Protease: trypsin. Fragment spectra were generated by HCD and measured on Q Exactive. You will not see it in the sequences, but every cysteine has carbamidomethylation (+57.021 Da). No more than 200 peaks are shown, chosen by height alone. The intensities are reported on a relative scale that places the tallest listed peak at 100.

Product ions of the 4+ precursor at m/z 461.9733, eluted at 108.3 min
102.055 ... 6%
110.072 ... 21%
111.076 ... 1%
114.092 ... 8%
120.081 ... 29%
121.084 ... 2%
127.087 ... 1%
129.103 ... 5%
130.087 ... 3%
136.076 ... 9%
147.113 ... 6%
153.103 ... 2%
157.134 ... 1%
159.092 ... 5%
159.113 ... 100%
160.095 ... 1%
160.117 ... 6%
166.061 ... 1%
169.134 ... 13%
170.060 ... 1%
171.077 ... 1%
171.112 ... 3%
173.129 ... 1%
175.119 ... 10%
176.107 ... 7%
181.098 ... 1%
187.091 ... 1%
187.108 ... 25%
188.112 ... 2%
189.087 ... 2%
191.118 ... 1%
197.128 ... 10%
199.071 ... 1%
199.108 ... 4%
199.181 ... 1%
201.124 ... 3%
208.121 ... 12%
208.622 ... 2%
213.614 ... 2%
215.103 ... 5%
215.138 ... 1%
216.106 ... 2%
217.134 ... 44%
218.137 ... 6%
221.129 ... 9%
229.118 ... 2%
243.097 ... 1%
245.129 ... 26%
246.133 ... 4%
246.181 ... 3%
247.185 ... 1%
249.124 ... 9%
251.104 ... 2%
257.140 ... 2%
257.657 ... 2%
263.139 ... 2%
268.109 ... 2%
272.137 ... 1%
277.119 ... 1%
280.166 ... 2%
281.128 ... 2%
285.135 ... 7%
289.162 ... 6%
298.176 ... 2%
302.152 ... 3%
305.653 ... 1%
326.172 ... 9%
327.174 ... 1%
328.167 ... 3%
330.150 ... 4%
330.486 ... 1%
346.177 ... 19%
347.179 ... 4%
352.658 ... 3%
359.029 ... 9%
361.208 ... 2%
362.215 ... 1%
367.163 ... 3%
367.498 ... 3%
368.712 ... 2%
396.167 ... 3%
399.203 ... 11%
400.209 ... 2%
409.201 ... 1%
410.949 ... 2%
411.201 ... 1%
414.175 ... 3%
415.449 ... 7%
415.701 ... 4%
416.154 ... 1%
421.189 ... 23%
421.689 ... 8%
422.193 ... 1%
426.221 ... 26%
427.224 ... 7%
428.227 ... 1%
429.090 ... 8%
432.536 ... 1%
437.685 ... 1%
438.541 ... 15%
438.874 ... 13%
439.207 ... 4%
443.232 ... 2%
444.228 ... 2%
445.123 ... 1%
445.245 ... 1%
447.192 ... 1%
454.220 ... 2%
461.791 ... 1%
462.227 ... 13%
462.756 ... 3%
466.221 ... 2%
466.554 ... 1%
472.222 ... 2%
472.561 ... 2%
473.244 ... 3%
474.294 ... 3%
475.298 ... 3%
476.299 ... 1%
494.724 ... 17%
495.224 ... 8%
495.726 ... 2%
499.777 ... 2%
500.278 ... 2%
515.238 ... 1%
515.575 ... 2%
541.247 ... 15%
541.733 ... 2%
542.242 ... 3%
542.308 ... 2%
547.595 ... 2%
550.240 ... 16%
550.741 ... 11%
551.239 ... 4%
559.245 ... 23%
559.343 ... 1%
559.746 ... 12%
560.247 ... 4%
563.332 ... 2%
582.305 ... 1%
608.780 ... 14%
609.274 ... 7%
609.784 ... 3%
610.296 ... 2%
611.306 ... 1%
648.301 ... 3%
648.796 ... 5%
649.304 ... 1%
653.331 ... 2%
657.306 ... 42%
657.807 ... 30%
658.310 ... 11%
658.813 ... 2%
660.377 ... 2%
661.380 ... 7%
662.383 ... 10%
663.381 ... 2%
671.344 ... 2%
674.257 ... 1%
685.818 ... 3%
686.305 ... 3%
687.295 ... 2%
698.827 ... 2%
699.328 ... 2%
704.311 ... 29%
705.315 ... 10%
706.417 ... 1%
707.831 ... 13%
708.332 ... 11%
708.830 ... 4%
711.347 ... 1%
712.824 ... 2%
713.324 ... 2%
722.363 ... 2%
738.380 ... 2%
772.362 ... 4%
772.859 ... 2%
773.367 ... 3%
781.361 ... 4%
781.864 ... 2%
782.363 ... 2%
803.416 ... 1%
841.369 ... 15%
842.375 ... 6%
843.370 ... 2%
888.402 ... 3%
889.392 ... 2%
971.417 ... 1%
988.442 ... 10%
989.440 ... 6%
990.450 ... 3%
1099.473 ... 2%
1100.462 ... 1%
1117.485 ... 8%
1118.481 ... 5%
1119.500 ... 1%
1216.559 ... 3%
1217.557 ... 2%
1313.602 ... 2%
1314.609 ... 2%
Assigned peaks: 175.12 (y1) | 289.16 (y2) | 426.22 (y3) | 213.61 (y3++) | 541.25 (y4) | 704.31 (y5) | 352.66 (y5++) | 841.37 (y6) | 421.19 (y6++) | 281.13 (y6+++) | 988.44 (y7) | 494.72 (y7++) | 330.15 (y7+++) | 1117.49 (y8) | 559.25 (y8++) | 1216.56 (y9) | 608.78 (y9++) | 1313.60 (y10) | 657.31 (y10++) | 438.54 (y10+++) | 707.83 (y11++) | 472.22 (y11+++) | 781.36 (y12++) | 415.45 (y13++++) | 187.11 (b2) | 272.14 (y2-NH3) | 686.31 (y5-H2O) | 971.42 (y7-NH3) | 1099.47 (y8-H2O) | 1100.46 (y8-NH3) | 550.24 (y8-H2O++) | 648.30 (y10-H2O++) | 648.80 (y10-NH3++) | 698.83 (y11-H2O++) | 772.36 (y12-H2O++) | 159.11 (a2) | 169.13 (internal VP-CO) | 171.11 (internal TP-CO) | 181.10 (internal TP-H2O) | 197.13 (internal VP) | 199.11 (internal TP) | 201.12 (internal VE-CO) | 217.13 (internal PF-CO) | 221.13 (internal FT-CO) | 229.12 (internal VE) | 245.13 (internal PF) | 249.12 (internal FT) | 257.14 (internal FH-CO) | 277.12 (internal EF) | 280.17 (internal TPV-H2O) | 285.14 (internal FH) | 298.18 (internal TPV) | 326.17 (internal PVE) | 328.17 (internal PFT-H2O) | 346.18 (internal PFT) | 396.17 (internal EFH-H2O) | 414.18 (internal EFH) | 416.15 (internal HYD) | 443.23 (internal PFTP) | 445.25 (internal VPFT) | 610.30 (internal PVEFH) | 671.34 (internal PFTPVE) | 773.37 (internal PVEFHY) | 102.06 (E immonium) | 110.07 (H immonium) | 120.08 (F immonium) | 136.08 (Y immonium) | 111.08 (H immonium isotope) | 121.08 (F immonium isotope) | 160.12 (a2 isotope) | 188.11 (b2 isotope) | 218.14 (internal PF-CO isotope) | 246.13 (internal PF isotope) | 327.17 (internal PVE isotope) | 330.49 (y7+++ isotope) | 347.18 (internal PFT isotope) | 415.70 (y13++++ isotope) | 421.69 (y6++ isotope) | 422.19 (y6++ 2nd isotope) | 427.22 (y3 isotope) | 428.23 (y3 2nd isotope) | 438.87 (y10+++ isotope) | 439.21 (y10+++ 2nd isotope) | 472.56 (y11+++ isotope) | 495.22 (y7++ isotope) | 495.73 (y7++ 2nd isotope) | 550.74 (y8-H2O++ isotope) | 551.24 (y8-H2O++ 2nd isotope) | 559.75 (y8++ isotope) | 560.25 (y8++ 2nd isotope) | 649.30 (y10-NH3++ isotope) | 657.81 (y10++ isotope) | 658.31 (y10++ 2nd isotope) | 658.81 (y10++ 3rd isotope) | 699.33 (y11-H2O++ isotope) | 705.32 (y5 isotope) | 708.33 (y11++ isotope) | 708.83 (y11++ 2nd isotope) | 772.86 (y12-H2O++ isotope) | 781.86 (y12++ isotope) | 782.36 (y12++ 2nd isotope) | 842.38 (y6 isotope) | 989.44 (y7 isotope) | 990.45 (y7 2nd isotope) | 1118.48 (y8 isotope) | 1217.56 (y9 isotope) | 1314.61 (y10 isotope)
Proposed sequence: SVPFTPVEFHYDHNR, probability 99%
PTMs: none; Precursor error: -0.0 ppm; Matched intensity: 79%; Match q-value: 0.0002; From protein: Nuclear RNA export factor 1 (NXF1, A0A8V0X1Y3); Location: 264-278; Taxon: Gallus gallus; Specificity: one end was not made by the enzyme; Stretches of unproven order: S1-V2